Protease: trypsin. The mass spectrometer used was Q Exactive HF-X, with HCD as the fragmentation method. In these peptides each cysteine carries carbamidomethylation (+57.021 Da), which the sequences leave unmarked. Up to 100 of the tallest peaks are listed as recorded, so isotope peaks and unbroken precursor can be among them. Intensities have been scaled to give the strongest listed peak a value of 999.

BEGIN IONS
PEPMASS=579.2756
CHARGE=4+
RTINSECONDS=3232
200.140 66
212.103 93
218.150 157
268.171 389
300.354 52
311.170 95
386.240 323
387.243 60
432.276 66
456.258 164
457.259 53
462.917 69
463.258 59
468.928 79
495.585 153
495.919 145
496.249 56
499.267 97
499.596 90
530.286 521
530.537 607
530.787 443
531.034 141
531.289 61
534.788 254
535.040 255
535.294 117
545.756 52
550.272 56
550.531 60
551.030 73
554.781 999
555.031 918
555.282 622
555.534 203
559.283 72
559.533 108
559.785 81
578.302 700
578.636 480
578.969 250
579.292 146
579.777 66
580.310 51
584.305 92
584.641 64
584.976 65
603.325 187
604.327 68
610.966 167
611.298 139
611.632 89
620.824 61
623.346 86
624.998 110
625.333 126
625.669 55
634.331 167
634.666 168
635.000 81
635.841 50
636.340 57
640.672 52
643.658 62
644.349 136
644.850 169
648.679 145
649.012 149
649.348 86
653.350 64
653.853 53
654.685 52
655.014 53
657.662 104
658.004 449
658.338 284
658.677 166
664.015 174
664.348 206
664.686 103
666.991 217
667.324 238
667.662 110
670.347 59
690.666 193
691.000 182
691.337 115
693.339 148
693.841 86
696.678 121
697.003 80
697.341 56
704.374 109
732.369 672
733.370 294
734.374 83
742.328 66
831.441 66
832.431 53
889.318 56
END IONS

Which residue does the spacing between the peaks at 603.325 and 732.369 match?
The observed gap, 129.044, agrees with the residue mass of glutamate (E), 129.043.

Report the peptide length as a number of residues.
A total of 20 residues.

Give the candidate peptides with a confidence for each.
RDLAFEVPERGS[Phospho]RPAS[Phospho]PAAK
Confidence: 0.99

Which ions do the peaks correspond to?
200.140 y2-H2O | 218.150 y2 | 386.240 y4 | 387.243 y4 13C | 456.258 b4 | 457.259 b4 13C | 554.781 precursor-H3PO4^4+ | 555.031 precursor-H3PO4^4+ 13C | 555.282 precursor-H3PO4^4+ 13C2 | 555.534 precursor-H3PO4^4+ 13C3 | 603.325 b5 | 604.327 b5 13C | 623.346 y7-H3PO4 | 670.347 b12-H3PO4^2+ | 693.339 y13-H3PO4^2+ | 693.841 y13-H3PO4^2+ 13C | 704.374 a6 | 732.369 b6 | 733.370 b6 13C | 734.374 b6 13C2 | 742.328 y13^2+ | 831.441 b7 | 832.431 b15-H3PO4^2+

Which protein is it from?
KAT8 regulatory NSL complex subunit 3 (KANSL3, Q9P2N6), residues 500 to 519.